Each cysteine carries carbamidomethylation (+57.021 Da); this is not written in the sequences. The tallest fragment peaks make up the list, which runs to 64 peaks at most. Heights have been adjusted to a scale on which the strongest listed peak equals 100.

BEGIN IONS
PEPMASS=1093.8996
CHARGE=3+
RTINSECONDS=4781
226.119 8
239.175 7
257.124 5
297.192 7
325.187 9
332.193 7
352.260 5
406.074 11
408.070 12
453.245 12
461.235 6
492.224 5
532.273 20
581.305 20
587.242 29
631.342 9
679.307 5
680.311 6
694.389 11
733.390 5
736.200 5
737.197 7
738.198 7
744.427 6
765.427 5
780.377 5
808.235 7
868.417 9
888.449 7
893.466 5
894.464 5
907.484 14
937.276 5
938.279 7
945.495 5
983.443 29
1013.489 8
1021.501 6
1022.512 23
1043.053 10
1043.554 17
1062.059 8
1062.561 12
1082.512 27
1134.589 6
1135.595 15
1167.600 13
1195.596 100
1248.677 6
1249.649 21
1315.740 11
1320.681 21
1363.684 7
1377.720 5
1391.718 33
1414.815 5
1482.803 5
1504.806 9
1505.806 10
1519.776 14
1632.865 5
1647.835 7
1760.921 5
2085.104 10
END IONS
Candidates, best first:
- RDEADPLADVIPAGVQQIAANLDYLVAENAK, probability 99%
Modifications: none; Protein's organism: Cupriavidus necator; Precursor neutral mass: 3278.677 Da; Residues whose order the peaks leave open: R1-D5, P6-A8, P12-A13, G14-V15, N29-K31
Matched peaks: 226.119 is internal PAG, 257.124 is internal QQ, 325.187 is internal PAGV, 332.193 is y3, 453.245 is internal PAGVQ, 461.235 is y4, 492.224 is b9^2, 532.273 is y5, 581.305 is internal PAGVQQ, 587.242 is b5, 631.342 is y6, 744.427 is y7, 868.417 is b8, 888.449 is b17^2, 907.484 is y8, 983.443 is b9, 1022.512 is y9, 1043.053 is y20^2, 1043.554 is y20^2 iso1, 1082.512 is b10, 1135.595 is y10, 1167.600 is a11, 1195.596 is b11, 1249.649 is y11, 1320.681 is y12, 1363.684 is b13, 1391.718 is y13, 1504.806 is y14, 1505.806 is y14 iso1, 1519.776 is b15, 1632.865 is y15, 1647.835 is b16, 1760.921 is y16, 2085.104 is y20

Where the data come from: The sample was sourced from Cupriavidus necator H16. Proteins were cut into peptides with trypsin. Fragmentation by HCD; spectra measured on Q Exactive HF.